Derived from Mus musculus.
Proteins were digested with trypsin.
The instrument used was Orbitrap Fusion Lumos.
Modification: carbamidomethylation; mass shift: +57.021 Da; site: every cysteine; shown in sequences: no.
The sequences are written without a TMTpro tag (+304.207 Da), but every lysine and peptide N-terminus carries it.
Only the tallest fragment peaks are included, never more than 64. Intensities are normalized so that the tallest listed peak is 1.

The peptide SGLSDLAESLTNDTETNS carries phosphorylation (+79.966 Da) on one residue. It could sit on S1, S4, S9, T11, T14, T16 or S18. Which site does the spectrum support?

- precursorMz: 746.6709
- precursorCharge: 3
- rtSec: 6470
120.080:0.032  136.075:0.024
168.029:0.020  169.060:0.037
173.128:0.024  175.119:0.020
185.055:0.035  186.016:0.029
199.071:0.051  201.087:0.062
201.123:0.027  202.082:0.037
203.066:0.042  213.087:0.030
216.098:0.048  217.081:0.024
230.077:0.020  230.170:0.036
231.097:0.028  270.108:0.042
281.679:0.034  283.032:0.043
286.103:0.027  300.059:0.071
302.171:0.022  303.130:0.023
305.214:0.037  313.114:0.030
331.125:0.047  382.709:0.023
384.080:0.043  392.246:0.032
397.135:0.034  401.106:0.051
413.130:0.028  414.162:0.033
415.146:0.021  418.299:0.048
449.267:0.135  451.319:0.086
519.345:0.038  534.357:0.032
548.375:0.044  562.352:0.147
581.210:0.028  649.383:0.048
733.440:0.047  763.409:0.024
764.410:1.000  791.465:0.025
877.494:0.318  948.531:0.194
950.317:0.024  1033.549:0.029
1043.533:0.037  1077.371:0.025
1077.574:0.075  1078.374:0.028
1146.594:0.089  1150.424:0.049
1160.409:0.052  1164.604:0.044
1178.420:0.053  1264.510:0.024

The observation of y1 at 186.016 and y2 at 300.059 is consistent with S18 and inconsistent with T16. Localization to S18 is in line with y1 at 186.016, y2 at 300.059 and y3 at 401.106; localization to T14 is not. On the basis of y1 at 186.016, y2 at 300.059 and y3 at 401.106, the site that fits is S18, not T11. The modified site is S18, giving SGLSDLAESLTNDTETNS[Phospho].

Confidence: 0.99
Annotated peaks: internal LS-CO at 173.128; internal SD-H2O at 185.055; y1 at 186.016; internal ES-H2O at 199.071; internal AE at 201.087; internal LS at 201.123; y2-H3PO4 at 202.082; internal SD at 203.066; internal TE-H2O at 213.087; internal TN at 216.098; internal ES at 217.081; internal ND at 230.077; internal TE at 231.097; y2-NH3 at 283.032; y2 at 300.059; internal SLT at 302.171; y3-H3PO4 at 303.130; tag ion at 305.214; internal TND-H2O at 313.114; internal TND at 331.125; y3-NH3 at 384.080; b1 at 392.246; y3 at 401.106; b2 at 449.267; a3 at 534.357; b3 at 562.352; b4 at 649.383; b5 at 764.410; b6 at 877.494; b7 at 948.531; b8 at 1077.574; b9-H2O at 1146.594; b9 at 1164.604